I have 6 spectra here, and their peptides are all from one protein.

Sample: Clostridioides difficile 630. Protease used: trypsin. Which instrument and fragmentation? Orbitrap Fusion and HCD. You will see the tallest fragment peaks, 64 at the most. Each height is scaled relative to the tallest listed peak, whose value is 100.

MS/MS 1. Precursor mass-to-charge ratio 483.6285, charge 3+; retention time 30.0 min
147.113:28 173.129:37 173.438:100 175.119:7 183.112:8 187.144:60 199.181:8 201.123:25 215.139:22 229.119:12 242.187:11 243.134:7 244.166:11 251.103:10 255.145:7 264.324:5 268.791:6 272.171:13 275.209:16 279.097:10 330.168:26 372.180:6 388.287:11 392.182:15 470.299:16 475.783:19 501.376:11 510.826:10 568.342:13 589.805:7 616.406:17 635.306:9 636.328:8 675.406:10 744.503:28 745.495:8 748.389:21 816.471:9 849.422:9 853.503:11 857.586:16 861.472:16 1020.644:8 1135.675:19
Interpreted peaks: 147.113 is y1; 275.209 is y2; 388.287 is y3; 501.376 is y4; 616.406 is y5; 744.503 is y6; 857.586 is y7; 1020.644 is y8; 510.826 is y8++; 1135.675 is y9; 568.342 is y9++; 675.406 is y11++; 201.123 is b2; 183.112 is b2-H2O; 173.129 is a2; 330.168 is TLD internal; 392.182 is LDY internal; 470.299 is IKDI internal
Putative peptide: VTLDYIKDIIKK
Estimated probability: 99%
Competing matches: none

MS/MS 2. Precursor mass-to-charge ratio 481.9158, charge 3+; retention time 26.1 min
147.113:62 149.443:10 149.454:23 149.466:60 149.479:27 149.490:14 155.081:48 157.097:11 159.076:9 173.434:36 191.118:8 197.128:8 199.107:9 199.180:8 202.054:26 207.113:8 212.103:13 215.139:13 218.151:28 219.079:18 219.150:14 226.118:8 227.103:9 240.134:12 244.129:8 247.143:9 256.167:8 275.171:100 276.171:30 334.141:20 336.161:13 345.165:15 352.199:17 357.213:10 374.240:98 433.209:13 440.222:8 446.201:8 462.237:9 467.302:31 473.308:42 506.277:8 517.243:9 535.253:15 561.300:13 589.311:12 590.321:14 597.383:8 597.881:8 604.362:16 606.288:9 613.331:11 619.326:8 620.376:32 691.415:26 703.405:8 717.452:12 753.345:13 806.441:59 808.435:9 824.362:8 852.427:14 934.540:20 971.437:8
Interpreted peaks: 147.113 is y1; 218.151 is y2; 275.171 is y3; 374.240 is y4; 473.308 is y5; 620.376 is y6; 691.415 is y7; 806.441 is y8; 934.540 is y9; 613.331 is y12++; 219.079 is b2; 824.362 is b8; 971.437 is b9; 357.213 is y4-NH3; 155.081 is b2-CH4SO; 212.103 is b3-CH4SO; 446.201 is b5-CH4SO; 157.097 is VG internal; 219.150 is FV-CO internal; 244.129 is KD internal; 247.143 is FV internal; 256.167 is VVG internal; 276.171 is FK internal; 334.141 is DAF internal; 433.209 is DAFV internal; 462.237 is FKDA internal
Putative peptide: AM(ox)GSFKDAFVVGAK
Estimated probability: 99%
Competing matches: none

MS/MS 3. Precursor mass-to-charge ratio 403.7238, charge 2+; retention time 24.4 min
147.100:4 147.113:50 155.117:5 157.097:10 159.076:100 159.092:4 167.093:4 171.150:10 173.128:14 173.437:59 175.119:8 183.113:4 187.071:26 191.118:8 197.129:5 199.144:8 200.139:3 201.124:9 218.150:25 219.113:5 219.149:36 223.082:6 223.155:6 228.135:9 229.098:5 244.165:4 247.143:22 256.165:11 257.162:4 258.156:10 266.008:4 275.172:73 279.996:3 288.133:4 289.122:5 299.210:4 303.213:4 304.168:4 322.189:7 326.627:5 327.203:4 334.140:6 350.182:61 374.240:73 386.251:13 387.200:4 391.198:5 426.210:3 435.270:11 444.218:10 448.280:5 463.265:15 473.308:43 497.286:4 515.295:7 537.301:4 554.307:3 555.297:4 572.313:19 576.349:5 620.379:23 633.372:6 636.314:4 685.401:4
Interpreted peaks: 147.113 is y1; 218.150 is y2; 275.172 is y3; 374.240 is y4; 473.308 is y5; 620.379 is y6; 187.071 is b2; 334.140 is b3; 200.139 is y2-H2O; 201.124 is y2-NH3; 257.162 is y3-H2O; 159.076 is a2; 157.097 is VG internal; 171.150 is VV-CO internal; 191.118 is AF-CO internal; 199.144 is VV internal; 219.113 is AF internal; 219.149 is FV-CO internal; 228.135 is VGA internal; 247.143 is FV internal; 256.165 is VVG internal; 327.203 is VVGA internal
Putative peptide: DAFVVGAK
Estimated probability: 99%
Competing matches: none

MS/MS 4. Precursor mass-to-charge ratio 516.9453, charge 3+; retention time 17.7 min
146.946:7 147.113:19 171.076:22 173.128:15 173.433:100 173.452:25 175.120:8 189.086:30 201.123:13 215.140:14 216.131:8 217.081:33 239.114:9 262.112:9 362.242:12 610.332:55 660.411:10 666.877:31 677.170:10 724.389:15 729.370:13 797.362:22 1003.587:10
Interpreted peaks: 147.113 is y1; 362.242 is y3; 1003.587 is y9; 610.332 is y11++; 666.877 is y12++; 724.389 is y13++; 217.081 is b2; 189.086 is a2; 173.128 is LS-CO internal; 201.123 is LS internal; 215.140 is IT internal
Putative peptide: TDITDSQKNALSKK
Estimated probability: 99%
Competing matches: none

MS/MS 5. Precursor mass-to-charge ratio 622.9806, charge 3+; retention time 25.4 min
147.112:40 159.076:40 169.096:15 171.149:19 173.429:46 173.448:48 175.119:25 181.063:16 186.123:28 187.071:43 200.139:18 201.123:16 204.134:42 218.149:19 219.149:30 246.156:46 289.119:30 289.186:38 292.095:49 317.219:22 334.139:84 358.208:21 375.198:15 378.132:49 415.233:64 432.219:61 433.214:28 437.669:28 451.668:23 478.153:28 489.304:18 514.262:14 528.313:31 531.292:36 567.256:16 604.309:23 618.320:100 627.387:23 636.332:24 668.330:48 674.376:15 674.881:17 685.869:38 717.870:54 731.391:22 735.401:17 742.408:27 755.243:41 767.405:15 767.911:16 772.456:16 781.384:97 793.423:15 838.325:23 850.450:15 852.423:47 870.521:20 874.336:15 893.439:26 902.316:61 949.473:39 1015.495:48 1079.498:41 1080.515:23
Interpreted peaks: 147.112 is y1; 218.149 is y2; 289.186 is y3; 489.304 is y5; 636.332 is y6; 893.439 is y9; 1079.498 is y11; 604.309 is y12++; 668.330 is y14++; 717.870 is y15++; 767.405 is y16++; 187.071 is b2; 334.139 is b3; 433.214 is b4; 200.139 is y2-H2O; 201.123 is y2-NH3; 618.320 is y6-H2O; 685.869 is y15-CH4SO++; 735.401 is y16-CH4SO++; 514.262 is b5-H2O; 159.076 is a2; 767.911 is y16++ isotope
Putative peptide: DAFVVGAKGEADAM(ox)SIAAK
Estimated probability: 99%
Competing matches: none

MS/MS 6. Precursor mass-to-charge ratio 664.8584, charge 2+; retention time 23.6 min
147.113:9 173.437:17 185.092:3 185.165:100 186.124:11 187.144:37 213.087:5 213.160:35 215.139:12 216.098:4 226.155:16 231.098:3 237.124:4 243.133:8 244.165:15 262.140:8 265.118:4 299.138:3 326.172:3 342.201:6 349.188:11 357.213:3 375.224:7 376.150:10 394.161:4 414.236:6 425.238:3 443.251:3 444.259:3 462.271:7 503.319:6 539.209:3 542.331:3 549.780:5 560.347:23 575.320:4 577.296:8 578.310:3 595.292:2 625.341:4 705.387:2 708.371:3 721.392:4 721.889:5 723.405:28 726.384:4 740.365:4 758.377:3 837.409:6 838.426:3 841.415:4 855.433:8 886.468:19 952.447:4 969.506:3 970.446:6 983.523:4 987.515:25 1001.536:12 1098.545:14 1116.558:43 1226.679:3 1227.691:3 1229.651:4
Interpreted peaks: 147.113 is y1; 262.140 is y2; 375.224 is y3; 503.319 is y4; 723.405 is y6; 886.468 is y7; 987.515 is y8; 1116.558 is y9; 1229.651 is y10; 213.160 is b2; 342.201 is b3; 443.251 is b4; 357.213 is y3-H2O; 542.331 is y5-H2O; 705.387 is y6-H2O; 969.506 is y8-H2O; 1098.545 is y9-H2O; 549.780 is y9-H2O++; 425.238 is b4-H2O; 185.165 is a2; 186.124 is GK internal; 213.087 is ET-H2O internal; 215.139 is IE-CO internal; 231.098 is ET internal; 237.124 is TY-CO internal; 243.133 is IE internal; 265.118 is TY internal; 349.188 is YGK internal; 376.150 is ETY-H2O internal; 394.161 is ETY internal; 414.236 is GKLD internal; 462.271 is YGKL internal
Putative peptide: VIETYYGKLDK
Estimated probability: 99%
Competing matches: none

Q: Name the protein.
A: Cell wall binding protein cwp2 (cwp2, Q183M5).

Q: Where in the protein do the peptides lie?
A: VTLDYIKDIIKK (384-395), AMGSFKDAFVVGAK (443-456), DAFVVGAK (449-456), DAFVVGAKGEADAMSIAAK (449-467), VIETYYGKLDK (537-547), TDITDSQKNALSKK (582-595).

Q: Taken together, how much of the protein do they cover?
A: 10% (62 of 623 residues).